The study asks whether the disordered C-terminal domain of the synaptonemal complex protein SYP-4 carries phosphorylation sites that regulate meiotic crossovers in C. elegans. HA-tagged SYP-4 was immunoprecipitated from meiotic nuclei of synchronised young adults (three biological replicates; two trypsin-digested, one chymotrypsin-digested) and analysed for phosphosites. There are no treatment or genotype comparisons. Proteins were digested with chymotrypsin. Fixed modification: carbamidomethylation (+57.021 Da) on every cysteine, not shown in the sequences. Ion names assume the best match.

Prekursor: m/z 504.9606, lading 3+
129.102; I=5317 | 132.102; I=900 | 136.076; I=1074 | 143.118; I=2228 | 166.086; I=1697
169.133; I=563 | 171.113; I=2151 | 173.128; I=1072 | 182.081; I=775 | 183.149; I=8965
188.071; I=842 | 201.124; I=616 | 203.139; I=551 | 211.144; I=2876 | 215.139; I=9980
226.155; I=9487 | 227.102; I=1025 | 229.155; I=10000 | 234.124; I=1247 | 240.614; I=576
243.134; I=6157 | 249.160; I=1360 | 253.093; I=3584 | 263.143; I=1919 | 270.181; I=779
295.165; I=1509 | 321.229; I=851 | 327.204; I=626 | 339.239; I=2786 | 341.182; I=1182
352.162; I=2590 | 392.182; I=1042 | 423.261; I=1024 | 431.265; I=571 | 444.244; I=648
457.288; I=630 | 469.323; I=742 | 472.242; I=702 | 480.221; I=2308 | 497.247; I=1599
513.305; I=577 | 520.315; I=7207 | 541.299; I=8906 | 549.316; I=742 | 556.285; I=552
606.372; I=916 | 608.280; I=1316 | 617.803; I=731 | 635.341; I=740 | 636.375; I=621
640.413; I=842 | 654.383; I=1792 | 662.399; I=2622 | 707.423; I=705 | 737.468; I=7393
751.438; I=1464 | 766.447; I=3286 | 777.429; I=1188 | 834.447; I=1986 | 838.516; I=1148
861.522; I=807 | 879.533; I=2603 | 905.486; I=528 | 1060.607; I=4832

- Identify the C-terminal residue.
  Tyrosine [Y].

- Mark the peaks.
  182.081: y1 +Y, 295.165: y2 +L, 423.261: y3 +K, 520.315: y4 +P, 635.341: y5 +D, 1060.607: y9, 243.134: b2 +IE, 215.139: a2, 327.204: internal PKT, 339.239: internal IPK, 341.182: internal DPK, 444.244: internal KTVD, 541.299: internal PKTVD, 136.076: Y immonium

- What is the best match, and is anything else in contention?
  IEPIPKTVDPKLY (very strong, 99%)

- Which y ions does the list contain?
  y1, y2, y3, y4, y5 and y9.

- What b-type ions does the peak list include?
  b2.